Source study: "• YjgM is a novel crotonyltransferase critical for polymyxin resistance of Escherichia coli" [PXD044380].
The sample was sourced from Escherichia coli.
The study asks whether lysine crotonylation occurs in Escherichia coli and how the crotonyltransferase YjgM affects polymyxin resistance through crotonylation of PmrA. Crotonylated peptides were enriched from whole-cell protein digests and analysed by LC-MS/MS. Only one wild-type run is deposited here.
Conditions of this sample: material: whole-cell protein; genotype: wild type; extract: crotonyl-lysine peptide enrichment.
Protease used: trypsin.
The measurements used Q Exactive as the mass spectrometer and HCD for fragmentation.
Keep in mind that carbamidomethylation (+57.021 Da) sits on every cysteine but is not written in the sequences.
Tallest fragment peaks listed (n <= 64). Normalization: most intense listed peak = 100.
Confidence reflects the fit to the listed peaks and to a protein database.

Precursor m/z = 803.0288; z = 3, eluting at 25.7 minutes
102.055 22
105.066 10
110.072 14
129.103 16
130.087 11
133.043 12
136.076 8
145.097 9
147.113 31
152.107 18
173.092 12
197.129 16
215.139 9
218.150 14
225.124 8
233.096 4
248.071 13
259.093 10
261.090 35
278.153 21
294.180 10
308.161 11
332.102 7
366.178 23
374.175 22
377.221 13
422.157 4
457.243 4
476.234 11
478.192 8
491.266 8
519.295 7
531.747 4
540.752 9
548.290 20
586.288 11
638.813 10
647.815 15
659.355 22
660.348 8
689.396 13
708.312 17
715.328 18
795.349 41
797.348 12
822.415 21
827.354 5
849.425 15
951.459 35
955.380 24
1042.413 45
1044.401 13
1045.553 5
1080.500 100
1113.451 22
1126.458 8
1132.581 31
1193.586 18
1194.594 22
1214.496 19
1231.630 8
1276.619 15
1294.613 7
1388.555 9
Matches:
- DIHPK[+68.0262]YEEITASCSCGNVMK (0.99)
PTMs: crotonylation on K5
Elemental formula: C101H159N27O35S3
Calculated monoisotopic mass: 2406.0654 Da
Precursor mass error: -0.3 ppm
Explained intensity: 76%
Backbone bonds with an ion: 16 of 19
Protein match: Large ribosomal subunit protein bL31 (rpmE, P0A7N0)
Taxon: Escherichia coli
Fragment ions:
- 102.055: imm. E
- 110.072: imm. H
- 129.103: y(1)-H2O+
- 130.087: y(1)-NH3+
- 133.043: imm. C(cam)
- 136.076: imm. Y
- 145.097: internal TA-CO
- 147.113: y(1)+
- 173.092: internal TA
- 197.129: internal IT-H2O
- 215.139: internal IT
- 248.071: internal SC
- 259.093: internal EE
- 278.153: y(2)+
- 294.180: internal PK[+68.0262]
- 332.102: internal CGN
- 366.178: b(3)+
- 377.221: y(3)+
- 422.157: internal YEE
- 457.243: internal PK[+68.0262]Y
- 476.234: b(7)++
- 478.192: y(8)++
- 491.266: y(4)+
- 531.747: b(8)-H2O++
- 540.752: b(8)++
- 548.290: y(5)+
- 586.288: internal PK[+68.0262]YE
- 638.813: b(10)-H2O++
- 647.815: b(10)++
- 659.355: b(5)+
- 708.312: y(6)+
- 715.328: internal PK[+68.0262]YEE
- 795.349: y(7)+
- 797.348: prec-NH3+++
- 822.415: b(6)+
- 951.459: b(7)+
- 955.380: y(8)+
- 1042.413: y(9)+
- 1080.500: b(8)+
- 1113.451: y(10)+
- 1193.586: b(9)+
- 1194.594: b(9)+ isotope
- 1214.496: y(11)+
- 1276.619: b(10)-H2O+